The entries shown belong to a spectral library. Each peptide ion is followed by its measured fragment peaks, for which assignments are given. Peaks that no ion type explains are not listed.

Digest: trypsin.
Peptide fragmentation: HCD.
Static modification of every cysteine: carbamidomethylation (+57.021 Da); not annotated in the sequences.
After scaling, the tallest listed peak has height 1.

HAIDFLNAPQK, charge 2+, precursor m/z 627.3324
147.112/0.092 [y1]
181.108/0.334 [a2]
209.103/1.000 [b2]
226.118/0.289 [PQ internal]
258.144/0.094 [y2-NH3]
263.103/0.061 [DF internal]
304.177/0.202 [b3-H2O]
322.188/0.230 [b3]
354.213/0.061 [y3-H2O]
372.223/0.929 [y3]
437.214/0.086 [b4]
443.264/0.225 [y4]
557.303/0.144 [y5]
584.284/0.214 [b5]
697.365/0.069 [b6]
811.407/0.170 [b7]
817.455/0.204 [y7]
864.437/0.065 [b8-H2O]
882.441/0.301 [b8]
932.486/0.237 [y8]
1045.570/0.409 [y9]
1116.597/0.243 [y10]
Estimated probability: 90%